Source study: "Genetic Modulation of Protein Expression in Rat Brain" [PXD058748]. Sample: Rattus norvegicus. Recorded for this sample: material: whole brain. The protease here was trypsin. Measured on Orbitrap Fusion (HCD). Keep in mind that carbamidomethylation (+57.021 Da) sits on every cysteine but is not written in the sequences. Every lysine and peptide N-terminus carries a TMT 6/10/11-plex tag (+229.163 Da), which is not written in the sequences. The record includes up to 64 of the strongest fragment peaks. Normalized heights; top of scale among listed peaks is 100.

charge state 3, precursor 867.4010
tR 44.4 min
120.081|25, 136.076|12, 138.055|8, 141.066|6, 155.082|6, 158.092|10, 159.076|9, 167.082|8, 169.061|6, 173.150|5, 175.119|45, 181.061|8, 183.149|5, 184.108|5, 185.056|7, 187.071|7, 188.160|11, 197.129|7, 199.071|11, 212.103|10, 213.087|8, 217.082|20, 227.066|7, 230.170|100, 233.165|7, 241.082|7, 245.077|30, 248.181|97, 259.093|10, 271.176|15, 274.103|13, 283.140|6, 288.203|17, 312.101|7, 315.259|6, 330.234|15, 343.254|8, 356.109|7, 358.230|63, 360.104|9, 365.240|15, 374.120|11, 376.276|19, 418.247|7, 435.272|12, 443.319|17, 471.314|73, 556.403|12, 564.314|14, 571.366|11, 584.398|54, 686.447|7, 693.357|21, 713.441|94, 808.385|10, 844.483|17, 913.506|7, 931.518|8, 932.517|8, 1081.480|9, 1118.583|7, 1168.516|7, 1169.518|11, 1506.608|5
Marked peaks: y1 +R = 175.119; y2 +I = 288.203; y3 +F = 435.272; y4 +E = 564.314; y5 +E = 693.357; y6 +D = 808.385; y9 +GSE = 1081.480; y10 +S = 1168.516; b1 +Q = 358.230; b2 +I = 471.314; b3 +I = 584.398; b4 +E = 713.441; b5 +M = 844.483; b6 +S = 931.518; y1-NH3 = 158.092; y2-NH3 = 271.176; y3-NH3 = 418.247; b6-H2O = 913.506; a1 = 330.234; a2 = 443.319; a3 = 556.403; internal-SA-H2O = 141.066; internal-SA = 159.076; internal-AD = 187.071; internal-SE-H2O = 199.071; internal-SE = 217.082; internal-DE-H2O = 227.066; internal-EE-H2O = 241.082; internal-DE = 245.077; internal-EE = 259.093; internal-SAD = 274.103; internal-EDE-H2O = 356.109; internal-DED = 360.104; internal-EDE = 374.120; imm(F) = 120.081; whole tag = 230.170; b6 13C = 932.517
Putative peptide: QIIEMSADEDASGSEDEEFIR (99%)
Mods: only the fixed ones | Elemental formula: C105[13C]4H171N26[15N]O44S | Calculated mass: 2599.1798 Da | Matched intensity: 72% | Precursor neutral mass: 2599.181 Da